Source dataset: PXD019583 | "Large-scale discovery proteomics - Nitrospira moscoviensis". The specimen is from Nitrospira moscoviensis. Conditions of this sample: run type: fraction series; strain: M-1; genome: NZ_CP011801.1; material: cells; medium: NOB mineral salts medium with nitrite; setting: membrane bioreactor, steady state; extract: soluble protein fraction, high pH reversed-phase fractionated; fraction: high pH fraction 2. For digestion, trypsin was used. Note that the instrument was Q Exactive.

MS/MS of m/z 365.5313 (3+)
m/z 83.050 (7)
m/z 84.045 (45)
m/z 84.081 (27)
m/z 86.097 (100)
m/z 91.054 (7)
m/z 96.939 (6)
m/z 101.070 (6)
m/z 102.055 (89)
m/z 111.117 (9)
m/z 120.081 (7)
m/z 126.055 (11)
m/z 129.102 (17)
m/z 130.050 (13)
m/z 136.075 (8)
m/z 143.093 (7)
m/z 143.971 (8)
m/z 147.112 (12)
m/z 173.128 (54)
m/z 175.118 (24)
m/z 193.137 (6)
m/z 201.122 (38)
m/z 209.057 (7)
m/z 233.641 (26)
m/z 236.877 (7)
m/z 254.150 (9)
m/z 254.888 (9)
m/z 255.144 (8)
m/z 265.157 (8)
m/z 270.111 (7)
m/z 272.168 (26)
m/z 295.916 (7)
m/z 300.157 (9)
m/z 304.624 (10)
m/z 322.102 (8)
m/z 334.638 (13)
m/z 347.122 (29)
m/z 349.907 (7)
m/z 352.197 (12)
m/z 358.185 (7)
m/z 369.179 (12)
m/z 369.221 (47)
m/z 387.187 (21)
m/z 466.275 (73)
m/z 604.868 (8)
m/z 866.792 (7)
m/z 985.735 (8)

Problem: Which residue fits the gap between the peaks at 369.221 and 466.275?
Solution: For a gap of 97.054, the match is proline (P), with residue mass 97.053.

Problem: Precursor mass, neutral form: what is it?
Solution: 1093.572 Da, obtained as 3 × (m/z − 1.00728).

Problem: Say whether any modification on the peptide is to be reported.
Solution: The answer is no.

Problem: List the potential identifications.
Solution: SLADLEPPPR
P(correct): 99%
Competing matches: none in contention

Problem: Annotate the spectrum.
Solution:
- 84.05: E-H2O immonium
- 86.10: L/I immonium
- 102.06: E immonium
- 173.13: a2
- 175.12: y1
- 201.12: b2
- 233.64: y4++
- 254.15: b3-H2O
- 255.14: y2-NH3
- 272.17: y2
- 352.20: y3-NH3
- 369.18: b4-H2O
- 369.22: y3
- 387.19: b4
- 466.28: y4